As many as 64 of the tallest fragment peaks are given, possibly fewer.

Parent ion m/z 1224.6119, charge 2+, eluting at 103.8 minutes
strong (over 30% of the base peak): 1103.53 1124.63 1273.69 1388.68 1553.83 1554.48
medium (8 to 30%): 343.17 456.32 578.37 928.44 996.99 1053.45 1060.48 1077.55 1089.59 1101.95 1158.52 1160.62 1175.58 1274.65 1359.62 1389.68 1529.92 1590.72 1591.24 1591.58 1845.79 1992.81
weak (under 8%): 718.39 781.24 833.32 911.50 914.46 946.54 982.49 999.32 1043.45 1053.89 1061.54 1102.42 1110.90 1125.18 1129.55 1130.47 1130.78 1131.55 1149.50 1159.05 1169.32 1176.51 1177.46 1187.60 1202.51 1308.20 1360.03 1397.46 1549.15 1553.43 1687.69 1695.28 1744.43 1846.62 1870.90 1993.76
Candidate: [+304.2071]-C[+57.0215]LPGGGGWALDPSDSAFLPLGG (highly likely)
Modifications: a TMTpro tag on the N-terminus and carbamidomethylation on C1 | Molecular formula: C104[13C]7H167N25[15N]2O33S | Calculated mass: 2447.2116 Da | Error: -1.0 ppm | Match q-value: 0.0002 | Protein match: Secreted protein (KY5_0504c, A0A291Q1Q1) | Protein positions: 217-238 | Protein's organism: Streptomyces formicae
Ions assigned: 343.17 (y4) | 456.32 (y5) | 578.37 (b2) | 946.54 (y10-NH3) | 1060.48 (y11) | 1089.59 (b8) | 1160.62 (b9) | 1175.58 (y12) | 1176.51 (y12 iso1) | 1273.69 (b10) | 1274.65 (b10 iso1) | 1359.62 (y14) | 1388.68 (b11) | 1389.68 (b11 iso1) | 1687.69 (b14) | 1845.79 (b16) | 1846.62 (b16 iso1) | 1870.90 (y20) | 1992.81 (b17) | 1993.76 (b17 iso1)

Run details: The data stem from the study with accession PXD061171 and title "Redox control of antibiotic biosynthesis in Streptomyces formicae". Taxon: Streptomyces formicae. The sample: material: whole-cell biomass; medium: SFM agar; time: 5 days growth. Peptides were produced with trypsin as the protease. These are CID spectra acquired on Orbitrap Eclipse. The fragment scans are low resolution (about ±0.5 m/z).